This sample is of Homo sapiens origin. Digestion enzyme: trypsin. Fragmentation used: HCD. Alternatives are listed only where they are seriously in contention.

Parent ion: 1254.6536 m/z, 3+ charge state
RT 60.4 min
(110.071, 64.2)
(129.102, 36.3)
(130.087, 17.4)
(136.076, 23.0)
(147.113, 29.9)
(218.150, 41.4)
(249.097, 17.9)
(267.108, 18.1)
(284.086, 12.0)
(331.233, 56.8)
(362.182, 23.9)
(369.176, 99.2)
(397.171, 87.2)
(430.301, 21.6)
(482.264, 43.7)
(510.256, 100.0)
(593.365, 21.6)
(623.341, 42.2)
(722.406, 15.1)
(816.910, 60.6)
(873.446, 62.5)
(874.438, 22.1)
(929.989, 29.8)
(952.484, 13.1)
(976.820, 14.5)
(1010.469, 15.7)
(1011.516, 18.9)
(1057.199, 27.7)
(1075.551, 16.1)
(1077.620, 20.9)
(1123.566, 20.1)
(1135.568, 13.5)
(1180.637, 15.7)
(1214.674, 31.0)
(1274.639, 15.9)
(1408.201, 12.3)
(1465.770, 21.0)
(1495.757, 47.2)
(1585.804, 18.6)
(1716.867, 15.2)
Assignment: (pyro)-QGDLIIINSSRWEHLIYQFGGHHELIEYVIAK
How sure: 0.99
Modifications: cyclisation to pyroglutamate on the N-terminus; Calculated mass: 3760.9366 Da; Error: +0.6 ppm; Protein's organism: Homo sapiens
Peak identities: 110.071 (immonium H) | 129.102 (y1-H2O+) | 130.087 (y1-NH3+) | 136.076 (immonium Y) | 147.113 (y1+) | 218.150 (y2+) | 249.097 (internal EH-H2O) | 267.108 (internal EH) | 284.086 (b3+) | 331.233 (y3+) | 369.176 (a4+) | 397.171 (b4+) | 430.301 (y4+) | 482.264 (a5+) | 510.256 (b5+) | 593.365 (y5+) | 623.341 (b6+) | 722.406 (y6+) | 816.910 (b14++) | 873.446 (b15++) | 929.989 (b16++) | 952.484 (y16++) | 1011.516 (b17++) | 1075.551 (b18++) | 1077.620 (y9+) | 1180.637 (b11+) | 1214.674 (y10+) | 1274.639 (b22++) | 1465.770 (y13+) | 1495.757 (b13+)